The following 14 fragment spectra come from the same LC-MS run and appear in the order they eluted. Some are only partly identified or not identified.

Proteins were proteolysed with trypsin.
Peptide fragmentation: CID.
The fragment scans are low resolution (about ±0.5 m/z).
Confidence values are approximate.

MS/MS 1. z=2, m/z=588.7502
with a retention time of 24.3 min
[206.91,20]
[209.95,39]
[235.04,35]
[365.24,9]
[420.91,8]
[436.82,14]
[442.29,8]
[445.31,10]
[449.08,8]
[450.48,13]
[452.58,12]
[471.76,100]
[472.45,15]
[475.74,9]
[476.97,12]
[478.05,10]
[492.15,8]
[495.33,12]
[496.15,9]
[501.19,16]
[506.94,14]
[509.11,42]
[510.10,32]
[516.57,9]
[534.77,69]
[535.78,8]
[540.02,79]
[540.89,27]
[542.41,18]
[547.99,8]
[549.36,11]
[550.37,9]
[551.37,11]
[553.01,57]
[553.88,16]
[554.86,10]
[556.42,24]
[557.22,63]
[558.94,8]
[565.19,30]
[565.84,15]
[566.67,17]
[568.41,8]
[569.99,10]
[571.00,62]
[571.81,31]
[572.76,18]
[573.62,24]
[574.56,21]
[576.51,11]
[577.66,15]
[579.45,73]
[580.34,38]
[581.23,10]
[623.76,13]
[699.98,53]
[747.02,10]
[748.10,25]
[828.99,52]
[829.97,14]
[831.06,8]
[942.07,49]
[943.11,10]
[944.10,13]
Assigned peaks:
- a2, 206.91
- b2, 235.04
- a4, 449.08
- y8²⁺, 471.76
- b4, 476.97
- y9²⁺, 506.94
- y5, 553.01
- y5+i, 553.88
- precursor-H2O²⁺, 579.45
- y6, 699.98
- y7, 828.99
- y7+i, 829.97
- y8, 942.07
Top candidate: YALEM(+15.99)GDM(+15.99)SK (0.99)

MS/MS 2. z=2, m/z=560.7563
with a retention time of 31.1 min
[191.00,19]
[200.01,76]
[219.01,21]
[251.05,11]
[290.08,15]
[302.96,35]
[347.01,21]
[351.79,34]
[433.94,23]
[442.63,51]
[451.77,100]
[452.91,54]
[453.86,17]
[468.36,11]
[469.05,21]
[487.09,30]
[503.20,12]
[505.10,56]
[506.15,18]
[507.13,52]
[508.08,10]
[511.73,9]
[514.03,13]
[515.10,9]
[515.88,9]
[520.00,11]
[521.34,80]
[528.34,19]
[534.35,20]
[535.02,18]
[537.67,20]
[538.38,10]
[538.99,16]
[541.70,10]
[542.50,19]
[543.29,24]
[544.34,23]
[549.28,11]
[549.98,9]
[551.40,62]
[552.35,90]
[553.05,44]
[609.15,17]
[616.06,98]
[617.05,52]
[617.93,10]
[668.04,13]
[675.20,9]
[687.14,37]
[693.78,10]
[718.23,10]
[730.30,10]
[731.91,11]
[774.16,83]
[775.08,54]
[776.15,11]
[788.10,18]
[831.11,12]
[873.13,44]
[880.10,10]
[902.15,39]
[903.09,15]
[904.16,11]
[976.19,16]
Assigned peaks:
- a2, 191.00
- b2, 219.01
- y2, 290.08
- b3, 347.01
- b4, 433.94
- y7²⁺, 451.77
- b5-H2O, 487.09
- b5, 505.10
- b5+i, 506.15
- precursor-H2O²⁺, 551.40
- y4, 616.06
- y4+i, 617.05
- b6, 668.04
- y5, 687.14
- y6, 774.16
- b7, 831.11
- y7, 902.15
- y7+i, 903.09
Top candidate: AFQSAYYDR (0.99)

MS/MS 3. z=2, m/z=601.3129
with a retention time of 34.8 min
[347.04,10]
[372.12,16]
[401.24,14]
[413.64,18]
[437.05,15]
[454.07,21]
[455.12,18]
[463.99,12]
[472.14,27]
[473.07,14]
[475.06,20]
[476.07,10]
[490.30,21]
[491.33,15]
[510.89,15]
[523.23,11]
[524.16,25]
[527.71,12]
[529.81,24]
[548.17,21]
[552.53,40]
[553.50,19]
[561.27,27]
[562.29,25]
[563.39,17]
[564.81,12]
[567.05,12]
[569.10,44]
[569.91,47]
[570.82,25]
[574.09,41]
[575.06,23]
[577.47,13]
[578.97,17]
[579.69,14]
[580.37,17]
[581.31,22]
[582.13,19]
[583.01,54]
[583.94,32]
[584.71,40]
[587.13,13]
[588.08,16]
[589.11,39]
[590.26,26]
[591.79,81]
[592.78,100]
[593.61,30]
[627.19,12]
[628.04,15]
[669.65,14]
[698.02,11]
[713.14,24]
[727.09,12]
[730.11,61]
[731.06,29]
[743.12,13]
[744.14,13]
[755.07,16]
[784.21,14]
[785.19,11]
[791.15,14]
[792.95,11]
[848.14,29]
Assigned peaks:
- y3, 347.04
- b5-H2O, 454.07
- b5, 472.14
- y4, 475.06
- y5, 574.09
- b7, 628.04
- y7, 730.11
- y7+i, 731.06
Top candidate: GVDSIGVVQDGR (0.90)

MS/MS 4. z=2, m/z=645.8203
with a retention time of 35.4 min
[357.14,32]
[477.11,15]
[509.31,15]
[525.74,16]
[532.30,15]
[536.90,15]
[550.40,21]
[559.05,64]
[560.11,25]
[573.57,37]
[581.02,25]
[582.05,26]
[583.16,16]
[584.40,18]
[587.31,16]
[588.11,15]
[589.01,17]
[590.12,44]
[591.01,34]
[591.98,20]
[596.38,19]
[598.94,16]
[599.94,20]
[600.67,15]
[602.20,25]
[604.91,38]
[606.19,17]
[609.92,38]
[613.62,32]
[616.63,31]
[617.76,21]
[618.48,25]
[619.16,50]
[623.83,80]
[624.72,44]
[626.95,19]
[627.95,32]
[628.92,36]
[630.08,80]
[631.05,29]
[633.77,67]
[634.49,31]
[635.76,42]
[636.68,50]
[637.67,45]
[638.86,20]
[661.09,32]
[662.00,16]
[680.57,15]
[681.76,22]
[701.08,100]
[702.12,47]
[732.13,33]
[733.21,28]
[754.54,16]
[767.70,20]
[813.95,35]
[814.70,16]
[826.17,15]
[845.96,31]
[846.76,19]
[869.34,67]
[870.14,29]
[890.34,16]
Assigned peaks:
- b4, 477.11
- y5, 559.05
- y5+i, 560.11
- b5, 590.12
- y6, 630.08
- y6+i, 631.05
- precursor-H2O²⁺, 636.68
- b6, 661.09
- b6+i, 662.00
- y7, 701.08
- y7+i, 702.12
- b7, 732.13
Top candidate: FEEAIAAPASER (0.90)

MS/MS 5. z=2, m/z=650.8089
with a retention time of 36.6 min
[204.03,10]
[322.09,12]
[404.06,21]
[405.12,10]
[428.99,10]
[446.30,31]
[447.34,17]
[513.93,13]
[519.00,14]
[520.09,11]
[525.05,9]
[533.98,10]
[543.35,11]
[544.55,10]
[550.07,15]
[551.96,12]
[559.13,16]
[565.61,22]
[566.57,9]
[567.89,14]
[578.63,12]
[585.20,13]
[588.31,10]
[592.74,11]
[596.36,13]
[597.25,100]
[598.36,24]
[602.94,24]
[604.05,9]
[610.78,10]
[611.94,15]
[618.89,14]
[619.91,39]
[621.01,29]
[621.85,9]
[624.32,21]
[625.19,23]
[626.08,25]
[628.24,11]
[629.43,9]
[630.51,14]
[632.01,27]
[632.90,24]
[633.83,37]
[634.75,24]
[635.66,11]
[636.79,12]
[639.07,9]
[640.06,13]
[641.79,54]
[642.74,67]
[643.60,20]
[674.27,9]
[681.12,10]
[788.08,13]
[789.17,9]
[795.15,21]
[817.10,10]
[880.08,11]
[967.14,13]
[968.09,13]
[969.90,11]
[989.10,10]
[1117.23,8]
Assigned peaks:
- y2, 204.03
- y4, 404.06
- y6, 619.91
- precursor-H2O²⁺, 641.79
- precursor-NH3²⁺, 642.74
Top candidate: IGYSM(+15.99)ITDAEGK (0.99)

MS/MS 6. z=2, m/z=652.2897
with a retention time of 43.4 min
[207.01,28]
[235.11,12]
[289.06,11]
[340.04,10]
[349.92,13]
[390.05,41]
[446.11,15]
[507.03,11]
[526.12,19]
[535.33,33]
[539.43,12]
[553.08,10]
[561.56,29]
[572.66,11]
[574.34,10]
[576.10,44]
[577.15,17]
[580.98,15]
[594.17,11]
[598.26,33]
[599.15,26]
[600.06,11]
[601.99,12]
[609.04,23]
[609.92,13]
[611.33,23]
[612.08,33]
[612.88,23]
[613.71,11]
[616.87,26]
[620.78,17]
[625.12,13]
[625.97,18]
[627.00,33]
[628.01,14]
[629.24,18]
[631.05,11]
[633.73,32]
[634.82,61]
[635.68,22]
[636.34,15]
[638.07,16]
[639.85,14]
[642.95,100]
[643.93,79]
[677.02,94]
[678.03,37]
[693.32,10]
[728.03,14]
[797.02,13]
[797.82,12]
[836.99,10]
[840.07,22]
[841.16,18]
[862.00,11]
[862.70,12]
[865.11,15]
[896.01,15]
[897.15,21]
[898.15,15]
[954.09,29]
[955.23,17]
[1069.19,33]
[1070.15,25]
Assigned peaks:
- a2, 207.01
- y2, 289.06
- b3, 349.92
- y3, 390.05
- y9²⁺, 535.33
- y4, 576.10
- y4+i, 577.15
- b6-H2O or y10²⁺, 609.04
- b6, 627.00
- b6+i, 628.01
- precursor-H2O²⁺, 642.95
- y5, 677.02
- y5+i, 678.03
- b7, 728.03
- y6, 840.07
- y7, 897.15
- y7+i, 898.15
- y8, 954.09
- y8+i, 955.23
- y9, 1069.19
- y9+i, 1070.15
Top candidate: SFDGGYTWTNR (0.99)

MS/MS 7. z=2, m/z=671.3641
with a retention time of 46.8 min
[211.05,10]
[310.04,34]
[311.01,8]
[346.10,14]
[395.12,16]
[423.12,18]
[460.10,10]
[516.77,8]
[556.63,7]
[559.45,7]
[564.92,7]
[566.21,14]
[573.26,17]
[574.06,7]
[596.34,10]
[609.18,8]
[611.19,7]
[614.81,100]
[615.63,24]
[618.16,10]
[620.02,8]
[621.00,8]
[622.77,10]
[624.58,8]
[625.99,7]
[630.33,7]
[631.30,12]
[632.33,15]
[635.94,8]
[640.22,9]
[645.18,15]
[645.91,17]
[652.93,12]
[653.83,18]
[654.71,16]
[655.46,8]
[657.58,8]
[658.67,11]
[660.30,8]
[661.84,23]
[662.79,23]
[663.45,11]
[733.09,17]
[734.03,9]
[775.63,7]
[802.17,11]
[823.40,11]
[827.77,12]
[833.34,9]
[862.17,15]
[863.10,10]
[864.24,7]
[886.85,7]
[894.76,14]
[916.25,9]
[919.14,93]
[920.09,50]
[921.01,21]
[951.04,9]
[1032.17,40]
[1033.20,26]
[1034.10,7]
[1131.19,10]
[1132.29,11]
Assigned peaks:
- b2, 211.05
- b3, 310.04
- y4, 346.10
- a4, 395.12
- b4, 423.12
- y9²⁺, 460.10
- y10²⁺, 516.77
- y11²⁺, 566.21
- y6, 573.26
- y6+i, 574.06
- b6, 609.18
- y12²⁺, 614.81
- y7, 733.09
- y7+i, 734.03
- y8, 862.17
- y8+i, 863.10
- y9, 919.14
- y9+i, 920.09
- y10, 1032.17
- y10+i, 1033.20
- y11, 1131.19
Top candidate: LPVLGEC(+57.02)NIGAAK (0.99)

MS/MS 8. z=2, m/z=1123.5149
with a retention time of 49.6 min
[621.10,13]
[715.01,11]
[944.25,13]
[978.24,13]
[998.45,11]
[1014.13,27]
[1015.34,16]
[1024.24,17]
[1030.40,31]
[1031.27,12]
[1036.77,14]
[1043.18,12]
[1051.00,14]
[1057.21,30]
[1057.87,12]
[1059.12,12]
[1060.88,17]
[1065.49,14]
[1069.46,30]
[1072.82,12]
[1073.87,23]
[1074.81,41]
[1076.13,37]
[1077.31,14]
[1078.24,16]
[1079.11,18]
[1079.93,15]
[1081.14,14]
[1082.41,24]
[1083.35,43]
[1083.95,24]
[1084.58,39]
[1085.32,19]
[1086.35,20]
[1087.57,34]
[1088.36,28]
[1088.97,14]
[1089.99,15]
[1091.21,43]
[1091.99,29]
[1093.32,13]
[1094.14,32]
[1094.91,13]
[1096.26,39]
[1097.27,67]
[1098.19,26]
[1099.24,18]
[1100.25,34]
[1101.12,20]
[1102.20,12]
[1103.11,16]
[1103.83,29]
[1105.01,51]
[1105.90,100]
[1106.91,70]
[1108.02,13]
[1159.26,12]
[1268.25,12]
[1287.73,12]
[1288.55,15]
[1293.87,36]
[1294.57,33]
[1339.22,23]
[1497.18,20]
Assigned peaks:
- y5, 621.10
- y8, 1024.24
Top candidate: HAAQLC(+57.02)LLAEDC(+57.02)DQPDYVK (0.90)

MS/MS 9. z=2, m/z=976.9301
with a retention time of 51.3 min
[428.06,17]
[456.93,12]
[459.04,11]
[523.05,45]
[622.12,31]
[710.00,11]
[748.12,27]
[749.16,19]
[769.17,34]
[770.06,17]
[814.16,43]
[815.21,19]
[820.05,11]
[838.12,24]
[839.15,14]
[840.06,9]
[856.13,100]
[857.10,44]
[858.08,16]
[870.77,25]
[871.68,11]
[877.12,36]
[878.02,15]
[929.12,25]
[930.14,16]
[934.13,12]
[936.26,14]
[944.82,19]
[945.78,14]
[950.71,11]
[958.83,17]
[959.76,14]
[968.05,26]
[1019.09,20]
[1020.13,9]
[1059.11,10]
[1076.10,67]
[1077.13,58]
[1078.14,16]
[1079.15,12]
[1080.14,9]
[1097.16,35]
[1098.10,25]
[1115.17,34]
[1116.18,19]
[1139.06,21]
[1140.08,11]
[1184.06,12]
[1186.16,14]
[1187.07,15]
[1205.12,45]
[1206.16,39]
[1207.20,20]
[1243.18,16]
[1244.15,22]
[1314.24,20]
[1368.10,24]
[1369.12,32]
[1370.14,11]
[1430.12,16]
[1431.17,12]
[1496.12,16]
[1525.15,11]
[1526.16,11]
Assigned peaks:
- b4, 456.93
- y4, 523.05
- y5, 622.12
- b6, 748.12
- y6, 769.17
- y6+i, 770.06
- y7-H2O, 838.12
- y7-H2O+i, 839.15
- y7, 856.13
- y7+i, 857.10
- y14²⁺, 870.77
- b7, 877.12
- b7+i, 878.02
- b8, 934.13
- y8, 1019.09
- y8+i, 1020.13
- y9-NH3, 1059.11
- y9, 1076.10
- y9+i, 1077.13
- b9, 1097.16
- b9+i, 1098.10
- b10, 1184.06
- y10, 1205.12
- y10+i, 1206.16
- b11-NH3, 1314.24
- y11, 1368.10
Top candidate: LVEDQYEGYSFVM(+15.99)NDK (0.99)

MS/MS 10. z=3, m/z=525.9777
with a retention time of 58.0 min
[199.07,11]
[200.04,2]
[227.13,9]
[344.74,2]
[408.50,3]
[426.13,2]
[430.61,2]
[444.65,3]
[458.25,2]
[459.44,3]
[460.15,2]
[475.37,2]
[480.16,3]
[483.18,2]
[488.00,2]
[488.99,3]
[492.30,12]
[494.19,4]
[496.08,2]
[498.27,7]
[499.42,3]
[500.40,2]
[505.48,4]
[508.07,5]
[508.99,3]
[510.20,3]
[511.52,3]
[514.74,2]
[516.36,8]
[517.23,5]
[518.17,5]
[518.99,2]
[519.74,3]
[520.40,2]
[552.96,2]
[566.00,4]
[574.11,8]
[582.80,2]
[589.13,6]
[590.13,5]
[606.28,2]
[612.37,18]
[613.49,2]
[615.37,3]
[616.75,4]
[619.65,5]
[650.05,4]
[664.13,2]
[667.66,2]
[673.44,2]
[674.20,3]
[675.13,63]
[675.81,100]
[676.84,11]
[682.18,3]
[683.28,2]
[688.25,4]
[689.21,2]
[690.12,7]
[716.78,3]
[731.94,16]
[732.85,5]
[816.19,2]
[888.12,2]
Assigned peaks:
- a2, 199.07
- b2, 227.13
- y4, 458.25
- b5-NH3, 492.30
- b9²⁺, 494.19
- y10-H2O²⁺ or y10-NH3²⁺, 574.11
- y5, 589.13
- y12²⁺, 675.81
- y6, 688.25
- y13²⁺, 731.94
Top candidate: IIGKPESYVMVVLK (0.99)

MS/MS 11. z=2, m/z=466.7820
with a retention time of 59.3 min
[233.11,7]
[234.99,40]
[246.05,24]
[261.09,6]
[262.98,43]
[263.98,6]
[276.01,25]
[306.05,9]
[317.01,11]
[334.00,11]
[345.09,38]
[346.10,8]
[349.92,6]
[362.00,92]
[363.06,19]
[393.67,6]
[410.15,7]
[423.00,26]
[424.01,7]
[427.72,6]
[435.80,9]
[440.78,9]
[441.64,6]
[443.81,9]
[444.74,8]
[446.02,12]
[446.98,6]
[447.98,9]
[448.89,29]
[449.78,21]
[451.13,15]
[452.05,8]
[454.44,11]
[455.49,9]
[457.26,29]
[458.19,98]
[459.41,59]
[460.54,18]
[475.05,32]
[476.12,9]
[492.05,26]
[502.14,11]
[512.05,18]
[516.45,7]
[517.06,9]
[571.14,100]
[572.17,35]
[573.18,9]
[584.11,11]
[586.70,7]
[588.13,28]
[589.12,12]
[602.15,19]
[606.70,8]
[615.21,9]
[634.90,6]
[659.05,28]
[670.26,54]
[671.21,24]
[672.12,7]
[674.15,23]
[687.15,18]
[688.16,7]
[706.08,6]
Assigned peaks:
- a2, 234.99
- y2, 246.05
- b2, 262.98
- a3, 334.00
- y3, 345.09
- b3, 362.00
- b3+i, 363.06
- y4, 458.19
- b4, 475.05
- b4+i, 476.12
- y5, 571.14
- y5+i, 572.17
- b5, 588.13
- b5+i, 589.12
- y6, 670.26
- y6+i, 671.21
Top candidate: DFVILVAR (0.95)

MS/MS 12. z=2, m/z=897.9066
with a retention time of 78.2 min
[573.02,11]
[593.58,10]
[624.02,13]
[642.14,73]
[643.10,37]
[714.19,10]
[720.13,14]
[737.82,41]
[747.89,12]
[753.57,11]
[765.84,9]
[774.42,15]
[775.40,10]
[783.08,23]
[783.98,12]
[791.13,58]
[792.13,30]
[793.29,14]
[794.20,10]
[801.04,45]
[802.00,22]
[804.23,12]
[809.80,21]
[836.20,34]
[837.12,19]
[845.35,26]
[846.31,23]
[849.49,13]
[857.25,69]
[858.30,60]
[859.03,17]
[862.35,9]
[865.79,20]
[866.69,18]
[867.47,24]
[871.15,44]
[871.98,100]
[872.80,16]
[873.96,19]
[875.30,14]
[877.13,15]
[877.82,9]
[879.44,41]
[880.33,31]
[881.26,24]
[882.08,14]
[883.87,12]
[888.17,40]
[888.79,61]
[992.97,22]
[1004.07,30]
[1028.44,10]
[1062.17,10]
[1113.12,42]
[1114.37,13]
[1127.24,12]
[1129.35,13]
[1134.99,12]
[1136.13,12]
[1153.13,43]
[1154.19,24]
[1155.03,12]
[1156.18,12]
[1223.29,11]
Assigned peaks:
- b5, 573.02
- y7-H2O, 624.02
- y7, 642.14
- y7+i, 643.10
- b6, 720.13
- b7, 791.13
- b7+i, 792.13
- precursor-H2O²⁺, 888.79
- b9, 992.97
- y10, 1004.07
- b10, 1153.13
- b10+i, 1154.19
Top candidate: DILAC(+57.02)FADSC(+57.02)PPGTLAS (0.90)

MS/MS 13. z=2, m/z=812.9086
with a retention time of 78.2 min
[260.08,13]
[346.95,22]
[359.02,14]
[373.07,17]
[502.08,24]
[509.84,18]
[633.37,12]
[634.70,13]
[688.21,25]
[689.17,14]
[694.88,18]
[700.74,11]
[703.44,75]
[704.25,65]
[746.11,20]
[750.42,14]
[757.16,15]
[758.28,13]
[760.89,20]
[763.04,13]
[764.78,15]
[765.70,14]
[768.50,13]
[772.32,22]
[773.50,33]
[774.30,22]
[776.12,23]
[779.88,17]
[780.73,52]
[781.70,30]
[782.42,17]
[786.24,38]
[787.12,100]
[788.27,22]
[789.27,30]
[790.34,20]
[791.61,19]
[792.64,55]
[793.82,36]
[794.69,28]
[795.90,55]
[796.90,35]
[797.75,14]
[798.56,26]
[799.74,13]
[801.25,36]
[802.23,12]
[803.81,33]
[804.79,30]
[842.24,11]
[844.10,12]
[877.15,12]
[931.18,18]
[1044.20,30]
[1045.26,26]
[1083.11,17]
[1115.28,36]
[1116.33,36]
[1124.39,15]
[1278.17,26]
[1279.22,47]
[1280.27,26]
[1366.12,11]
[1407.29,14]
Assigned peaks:
- y2, 260.08
- b3, 346.95
- y3, 373.07
- y4, 502.08
- b4, 509.84
- y5, 688.21
- y5+i, 689.17
- b6 or y11-H2O²⁺, 694.88
- y6, 801.25
- y6+i, 802.23
- precursor-H2O²⁺, 803.81
- y8, 1044.20
- y9, 1115.28
Top candidate: M(+15.99)AQYANELWELLK (0.99)

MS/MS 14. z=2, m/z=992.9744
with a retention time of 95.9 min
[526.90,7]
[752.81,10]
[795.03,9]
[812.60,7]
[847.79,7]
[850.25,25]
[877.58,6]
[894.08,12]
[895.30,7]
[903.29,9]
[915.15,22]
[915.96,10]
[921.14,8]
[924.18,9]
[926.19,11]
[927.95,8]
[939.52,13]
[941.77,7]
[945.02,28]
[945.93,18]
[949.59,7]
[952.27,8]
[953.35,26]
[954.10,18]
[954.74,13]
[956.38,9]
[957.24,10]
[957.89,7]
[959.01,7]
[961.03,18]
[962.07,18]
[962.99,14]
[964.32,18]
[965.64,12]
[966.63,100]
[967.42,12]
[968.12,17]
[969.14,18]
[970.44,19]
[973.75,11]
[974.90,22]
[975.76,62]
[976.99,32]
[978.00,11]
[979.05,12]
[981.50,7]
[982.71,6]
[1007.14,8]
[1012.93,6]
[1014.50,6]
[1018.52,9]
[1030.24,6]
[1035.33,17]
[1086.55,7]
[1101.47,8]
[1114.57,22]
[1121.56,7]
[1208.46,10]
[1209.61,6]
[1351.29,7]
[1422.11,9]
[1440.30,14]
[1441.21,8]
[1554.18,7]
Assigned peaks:
- y8-NH3, 877.58
Top candidate: DAVYDADDLLDEFATLAK (0.60); alternatively EGVAAETHATDGLLC(+57.02)ANQK (0.05); alternatively something else (0.35)